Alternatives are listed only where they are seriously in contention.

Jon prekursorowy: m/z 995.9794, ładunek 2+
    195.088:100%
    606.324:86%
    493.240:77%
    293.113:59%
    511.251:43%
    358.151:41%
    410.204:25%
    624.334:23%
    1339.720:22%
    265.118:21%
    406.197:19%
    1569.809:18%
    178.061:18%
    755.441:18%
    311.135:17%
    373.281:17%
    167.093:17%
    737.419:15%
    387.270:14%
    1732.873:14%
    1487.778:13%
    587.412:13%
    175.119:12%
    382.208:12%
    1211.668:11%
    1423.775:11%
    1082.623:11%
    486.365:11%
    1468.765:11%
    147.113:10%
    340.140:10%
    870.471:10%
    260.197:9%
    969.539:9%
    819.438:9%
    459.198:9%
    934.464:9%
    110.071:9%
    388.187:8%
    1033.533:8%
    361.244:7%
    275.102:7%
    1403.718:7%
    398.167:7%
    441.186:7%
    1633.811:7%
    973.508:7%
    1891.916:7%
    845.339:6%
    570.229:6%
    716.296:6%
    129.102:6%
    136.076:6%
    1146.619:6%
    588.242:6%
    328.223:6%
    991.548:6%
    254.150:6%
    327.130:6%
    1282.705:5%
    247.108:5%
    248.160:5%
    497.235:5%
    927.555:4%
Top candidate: GHYTEGAELVDAVM[Oxidation]DVIR 0.40
Observed mass: 1989.944 Da
Explained peaks: 175.119 [y1] | 387.270 [y3] | 819.438 [y7] | 934.464 [y8] | 1033.533 [y9] | 1146.619 [y10] | 1403.718 [y13] | 1633.811 [y15] | 195.088 [b2] | 358.151 [b3] | 459.198 [b4] | 588.242 [b5] | 716.296 [b7] | 845.339 [b8] | 755.441 [y7-CH4SO] | 870.471 [y8-CH4SO] | 969.539 [y9-CH4SO] | 1082.623 [y10-CH4SO] | 1211.668 [y11-CH4SO] | 1282.705 [y12-CH4SO] | 1339.720 [y13-CH4SO] | 1468.765 [y14-CH4SO] | 1569.809 [y15-CH4SO] | 1732.873 [y16-CH4SO] | 340.140 [b3-H2O] | 441.186 [b4-H2O] | 570.229 [b5-H2O] | 167.093 [a2] | 110.071 [imm H] | 136.076 [imm Y]

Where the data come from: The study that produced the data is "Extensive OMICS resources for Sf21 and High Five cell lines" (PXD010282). Species in the dataset: Spodoptera frugiperda and Trichoplusia ni. Cell pellets lysed by sonication in RapiGest, reduced/alkylated, TCA precipitated, LysC/trypsin digested, HLB desalted, offline high-pH RP fractionation into 10 pooled fractions; nanoLC-MS/MS DDA HCD on Orbitrap Fusion Lumos. Sample details: strain: Sf21; material: cells; extract: tryptic peptides, high pH reversed-phase prefractionated; method: MaxQuant Andromeda peak list, HCD FTMS. Digestion was done with trypsin. Fragments with a clear isotope pattern were recalculated as singly charged ions.